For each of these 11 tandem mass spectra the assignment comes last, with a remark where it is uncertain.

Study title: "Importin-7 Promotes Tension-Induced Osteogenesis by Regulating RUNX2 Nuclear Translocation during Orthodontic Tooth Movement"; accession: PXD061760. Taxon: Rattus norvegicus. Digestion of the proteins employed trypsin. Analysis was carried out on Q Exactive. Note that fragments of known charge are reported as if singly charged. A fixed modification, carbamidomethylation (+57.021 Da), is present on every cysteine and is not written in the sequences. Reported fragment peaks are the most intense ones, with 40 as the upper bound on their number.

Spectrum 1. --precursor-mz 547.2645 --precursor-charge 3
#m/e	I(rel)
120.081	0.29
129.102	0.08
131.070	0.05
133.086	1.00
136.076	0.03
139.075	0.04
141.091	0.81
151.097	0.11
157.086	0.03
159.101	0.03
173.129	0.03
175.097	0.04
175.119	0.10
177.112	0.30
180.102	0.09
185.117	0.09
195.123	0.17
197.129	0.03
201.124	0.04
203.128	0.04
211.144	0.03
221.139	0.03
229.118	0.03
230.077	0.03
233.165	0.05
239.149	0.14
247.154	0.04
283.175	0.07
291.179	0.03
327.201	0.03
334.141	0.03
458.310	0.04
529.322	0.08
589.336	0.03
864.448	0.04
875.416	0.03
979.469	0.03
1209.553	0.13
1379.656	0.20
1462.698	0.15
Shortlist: {"IM[Oxidation]GIPEDEQMGLLR with a sodium ion in place of a proton (+21.982 Da); the site is not settled": "very low, 35%"}
Assignments:
y1: 175.119
b2-CH4SO: 197.129
y4: 458.310
y10: 1209.553
y12: 1379.656
y13-CH4SO: 1462.698

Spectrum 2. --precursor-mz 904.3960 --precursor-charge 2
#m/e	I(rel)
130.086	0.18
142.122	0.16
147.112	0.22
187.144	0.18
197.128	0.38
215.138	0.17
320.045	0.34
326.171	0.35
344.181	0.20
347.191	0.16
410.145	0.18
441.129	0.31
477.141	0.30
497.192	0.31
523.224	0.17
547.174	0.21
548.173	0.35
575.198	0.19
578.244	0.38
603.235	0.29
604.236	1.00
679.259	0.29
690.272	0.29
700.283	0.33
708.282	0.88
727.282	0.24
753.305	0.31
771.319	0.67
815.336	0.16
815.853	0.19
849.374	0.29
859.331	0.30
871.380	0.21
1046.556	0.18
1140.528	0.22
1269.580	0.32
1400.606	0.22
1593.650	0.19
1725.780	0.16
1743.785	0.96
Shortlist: {"LTEMETM[Oxidation]QSQLMAEK plus a sodium ion in place of a proton (+21.982 Da), site not determined": "very low, 25%", "LTEMETMQSQLM[Oxidation]AEK and a sodium ion in place of a proton (+21.982 Da), position not fixed by the fragments": "very low, 10%"}
Localization is not certain.
Assignments, taking the likeliest candidate:
y1-NH3: 130.086
y1: 147.112
a2: 187.144
b2-H2O: 197.128
b2: 215.138
b3-H2O: 326.171
b3: 344.181
y3: 347.191
y12-CH4SO: 1400.606
y13: 1593.650

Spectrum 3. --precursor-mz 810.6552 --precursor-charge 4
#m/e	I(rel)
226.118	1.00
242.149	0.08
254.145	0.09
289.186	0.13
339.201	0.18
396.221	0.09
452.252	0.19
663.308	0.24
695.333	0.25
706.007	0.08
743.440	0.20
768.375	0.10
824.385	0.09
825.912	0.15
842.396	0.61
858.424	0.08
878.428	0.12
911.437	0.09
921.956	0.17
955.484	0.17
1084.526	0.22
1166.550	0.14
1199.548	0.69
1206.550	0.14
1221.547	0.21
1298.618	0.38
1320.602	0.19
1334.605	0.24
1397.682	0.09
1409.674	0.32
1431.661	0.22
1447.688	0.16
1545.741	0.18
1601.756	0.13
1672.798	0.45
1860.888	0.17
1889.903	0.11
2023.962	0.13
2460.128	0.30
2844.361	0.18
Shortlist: no reliable match

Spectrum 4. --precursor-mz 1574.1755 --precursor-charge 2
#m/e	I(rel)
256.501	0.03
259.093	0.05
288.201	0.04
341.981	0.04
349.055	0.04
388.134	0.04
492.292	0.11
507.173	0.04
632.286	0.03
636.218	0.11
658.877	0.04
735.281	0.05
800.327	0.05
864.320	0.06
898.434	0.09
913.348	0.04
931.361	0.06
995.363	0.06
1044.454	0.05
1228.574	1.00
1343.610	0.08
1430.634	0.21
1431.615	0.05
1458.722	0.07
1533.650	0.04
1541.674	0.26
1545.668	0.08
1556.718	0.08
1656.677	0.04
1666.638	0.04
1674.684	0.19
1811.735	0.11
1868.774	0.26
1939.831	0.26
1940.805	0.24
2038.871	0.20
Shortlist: {"M[Oxidation]TEEEVEMLVAGHEDSN[Deamidated]GCINYEAFVR as its M+1 isotope": "fairly high, 90%"}
Modifications: oxidation on M1 and deamidation on N17
Chemical formula: C131H200N34O50S3
Monoisotopic mass: 3145.3315 Da
From protein: Myosin light polypeptide 6 (rCG_42490, A6KSE2)
Protein's organism: Rattus norvegicus
Stretches of unproven order: M1-E4, G18-I20, N21-E23, A24-R27
Assignments:
EE internal: 259.093
EEE internal: 388.134
y4: 492.292
b4: 507.173
b5: 636.218
b6: 735.281
b7-CH4SO: 800.327
b7: 864.320
y7: 898.434
b8-CH4SO: 931.361
b8: 995.363
b9-CH4SO: 1044.454
y10: 1228.574
y11: 1343.610
y12: 1430.634
parent-CH4SO 2+: 1541.674
y13: 1545.668
y14-H2O: 1656.677
y14: 1674.684
y15: 1811.735
y16: 1868.774
y17: 1939.831
y18: 2038.871

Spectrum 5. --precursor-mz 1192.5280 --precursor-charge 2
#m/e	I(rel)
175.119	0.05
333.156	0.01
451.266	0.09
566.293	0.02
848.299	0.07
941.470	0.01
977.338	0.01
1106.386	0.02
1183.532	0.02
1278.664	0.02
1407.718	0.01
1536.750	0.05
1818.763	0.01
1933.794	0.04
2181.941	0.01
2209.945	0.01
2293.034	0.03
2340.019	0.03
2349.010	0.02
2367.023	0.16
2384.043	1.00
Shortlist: {"NAFACFDEEAIGTIQEDYLR with a sodium ion in place of a proton (+21.982 Da) (unlocalised)": "low, 40%"}
Assignments:
y1: 175.119
b3: 333.156
y3: 451.266
y4: 566.293
b7: 848.299
b8: 977.338
b9: 1106.386
parent-H2O 2+: 1183.532
y11: 1278.664
y12: 1407.718
y13: 1536.750
b16: 1818.763
b17: 1933.794
y18-NH3: 2181.941
b19: 2209.945
parent: 2384.043

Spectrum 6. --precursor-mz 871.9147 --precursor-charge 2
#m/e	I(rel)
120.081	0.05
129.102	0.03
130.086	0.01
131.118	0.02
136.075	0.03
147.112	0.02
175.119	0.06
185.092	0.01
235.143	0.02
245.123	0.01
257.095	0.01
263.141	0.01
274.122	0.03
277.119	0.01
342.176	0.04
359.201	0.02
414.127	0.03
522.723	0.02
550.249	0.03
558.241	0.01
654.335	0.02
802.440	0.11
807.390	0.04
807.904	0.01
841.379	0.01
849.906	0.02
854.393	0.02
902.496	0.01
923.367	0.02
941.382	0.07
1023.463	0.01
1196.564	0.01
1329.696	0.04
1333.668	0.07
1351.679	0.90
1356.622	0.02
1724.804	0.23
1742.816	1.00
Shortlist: {"EFDPTITDGSLSVPSR with a sodium ion in place of a proton (+21.982 Da); the site is not settled": "low, 40%"}
Assignments:
imm F: 120.081
y1: 175.119
PS internal: 185.092
y2-NH3: 245.123
b2: 277.119
y3-NH3: 342.176
y3: 359.201
PTITD[Cation:Na] internal: 550.249
y8: 802.440
y15 2+: 807.390
b8-H2O: 923.367
b8: 941.382
y10-NH3: 1023.463
y13-H2O: 1333.668
y13: 1351.679
parent: 1742.816

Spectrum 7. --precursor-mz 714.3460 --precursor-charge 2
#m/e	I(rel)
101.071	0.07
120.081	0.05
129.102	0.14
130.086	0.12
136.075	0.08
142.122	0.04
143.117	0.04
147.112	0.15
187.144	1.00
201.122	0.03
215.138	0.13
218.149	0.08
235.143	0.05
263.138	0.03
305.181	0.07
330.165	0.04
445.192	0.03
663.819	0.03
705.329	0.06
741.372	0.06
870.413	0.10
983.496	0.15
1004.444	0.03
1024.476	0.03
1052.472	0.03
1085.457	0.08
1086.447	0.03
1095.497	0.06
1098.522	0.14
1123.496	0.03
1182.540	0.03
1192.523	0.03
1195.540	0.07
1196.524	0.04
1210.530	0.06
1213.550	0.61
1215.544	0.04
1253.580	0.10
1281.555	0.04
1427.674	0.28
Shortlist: {"TIDDLEETLASAK and a sodium ion in place of a proton (+21.982 Da), position not fixed by the fragments": "fairly high, 90%"}
From protein: Isoform 2 of Tropomyosin beta chain (Tpm2, P58775-2)
Protein's organism: Rattus norvegicus
Assignments:
y1-H2O: 129.102
y1-NH3: 130.086
y1: 147.112
a2: 187.144
y2-NH3: 201.122
b2: 215.138
y2: 218.149
y3: 305.181
b3: 330.165
b4: 445.192
y12 2+: 663.819
y8: 870.413
y9: 983.496
a9: 1024.476
b9: 1052.472
y10: 1098.522
b10: 1123.496
a11: 1182.540
b11-H2O: 1192.523
y11-H2O: 1195.540
y11-NH3: 1196.524
b11: 1210.530
y11: 1213.550
parent: 1427.674

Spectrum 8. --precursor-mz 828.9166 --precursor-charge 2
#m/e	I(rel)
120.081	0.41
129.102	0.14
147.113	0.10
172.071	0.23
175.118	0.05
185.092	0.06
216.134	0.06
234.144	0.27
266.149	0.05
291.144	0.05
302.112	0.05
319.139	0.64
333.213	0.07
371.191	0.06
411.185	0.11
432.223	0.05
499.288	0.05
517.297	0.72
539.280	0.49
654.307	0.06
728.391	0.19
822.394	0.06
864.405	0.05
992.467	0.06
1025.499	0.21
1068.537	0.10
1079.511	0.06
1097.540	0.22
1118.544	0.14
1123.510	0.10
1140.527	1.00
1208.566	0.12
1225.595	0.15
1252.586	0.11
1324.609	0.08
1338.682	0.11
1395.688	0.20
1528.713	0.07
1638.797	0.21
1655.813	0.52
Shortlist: {"NGFIQSLKDDPSVSK with a sodium ion in place of a proton (+21.982 Da) (unlocalised)": "fairly high, 90%"}
From protein: Immunoglobulin G-binding protein A (spa, P38507)
Protein's organism: Staphylococcus aureus
Assignments:
imm F: 120.081
y1-H2O: 129.102
y1: 147.113
b2: 172.071
PS internal: 185.092
y2-H2O: 216.134
y2: 234.144
a3: 291.144
b3-NH3: 302.112
b3: 319.139
y3: 333.213
PSVS internal: 371.191
b4: 432.223
y5-H2O: 499.288
y5: 517.297
b9: 1025.499
y10: 1097.540
b10-NH3: 1123.510
b10: 1140.527
y11-NH3: 1208.566
y11: 1225.595
b12: 1324.609
y12: 1338.682

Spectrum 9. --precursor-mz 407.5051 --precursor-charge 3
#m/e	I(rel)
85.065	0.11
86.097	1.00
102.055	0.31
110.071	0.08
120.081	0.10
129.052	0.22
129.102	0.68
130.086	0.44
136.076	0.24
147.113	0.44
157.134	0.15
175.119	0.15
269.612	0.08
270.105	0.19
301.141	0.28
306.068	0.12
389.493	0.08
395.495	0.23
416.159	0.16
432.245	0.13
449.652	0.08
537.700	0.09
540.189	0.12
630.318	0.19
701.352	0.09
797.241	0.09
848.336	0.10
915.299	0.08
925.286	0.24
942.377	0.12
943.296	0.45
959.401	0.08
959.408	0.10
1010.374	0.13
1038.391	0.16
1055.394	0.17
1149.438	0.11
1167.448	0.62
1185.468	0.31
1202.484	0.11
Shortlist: {"EDKYEEEIK, carrying a calcium ion in place of two protons (+37.947 Da) at an undetermined site": "very low, 30%"}
Assignments:
imm L/I: 86.097
a1: 102.055
y1-H2O: 129.102
y1-NH3: 130.086
imm Y: 136.076
y1: 147.113
y4-H2O 2+: 269.612
y4-NH3 2+: 270.105
y6-NH3 2+: 416.159
b8 2+: 537.700
y6: 848.336
b7-H2O: 943.296
y7-NH3: 959.401

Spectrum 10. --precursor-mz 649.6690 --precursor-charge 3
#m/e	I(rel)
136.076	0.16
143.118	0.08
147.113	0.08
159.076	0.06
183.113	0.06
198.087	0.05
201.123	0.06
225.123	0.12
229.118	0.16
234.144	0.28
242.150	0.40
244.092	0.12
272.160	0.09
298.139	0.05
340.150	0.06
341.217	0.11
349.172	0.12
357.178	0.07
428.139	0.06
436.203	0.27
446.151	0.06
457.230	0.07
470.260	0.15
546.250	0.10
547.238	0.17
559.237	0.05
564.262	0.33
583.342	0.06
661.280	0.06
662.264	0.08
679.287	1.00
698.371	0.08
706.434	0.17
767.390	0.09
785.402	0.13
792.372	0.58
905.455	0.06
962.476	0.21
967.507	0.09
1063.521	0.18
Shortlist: {"LQVELDSVTGLLN[Deamidated]QSDSK": "high, 99%"}
Modifications: deamidation on N13
Chemical formula: C82H139N21O33
Monoisotopic mass: 1945.9844 Da
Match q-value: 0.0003
From protein: Myosin-9 (Myh9, Q62812)
Protein's organism: Rattus norvegicus
Stretches of unproven order: L1-Q2
Assignments:
y1: 147.113
TG internal: 159.076
VT-H2O internal: 183.113
VT internal: 201.123
b2-NH3: 225.123
VE internal: 229.118
y2: 234.144
b2: 242.150
N[Deamidated]Q internal: 244.092
TGL internal: 272.160
y6 2+: 340.150
b3: 341.217
y3: 349.172
QVE internal: 357.178
y4: 436.203
N[Deamidated]QSD internal: 446.151
VELD internal: 457.230
b4: 470.260
y5-H2O: 546.250
y5-NH3: 547.238
y5: 564.262
b5: 583.342
y6-H2O: 661.280
y6-NH3: 662.264
y6: 679.287
b6: 698.371
b7-H2O: 767.390
b7: 785.402
y7: 792.372
y8: 905.455
y9: 962.476
b9-H2O: 967.507
y10: 1063.521

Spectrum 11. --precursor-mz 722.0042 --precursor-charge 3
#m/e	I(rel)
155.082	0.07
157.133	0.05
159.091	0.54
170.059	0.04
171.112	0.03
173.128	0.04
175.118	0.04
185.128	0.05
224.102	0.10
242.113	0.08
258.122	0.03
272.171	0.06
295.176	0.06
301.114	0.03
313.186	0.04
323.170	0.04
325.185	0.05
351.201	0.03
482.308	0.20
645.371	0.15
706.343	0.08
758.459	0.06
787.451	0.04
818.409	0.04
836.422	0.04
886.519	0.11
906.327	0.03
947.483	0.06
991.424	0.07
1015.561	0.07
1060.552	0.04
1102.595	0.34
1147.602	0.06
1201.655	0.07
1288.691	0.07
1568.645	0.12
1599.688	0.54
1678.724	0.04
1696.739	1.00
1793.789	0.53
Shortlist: unidentified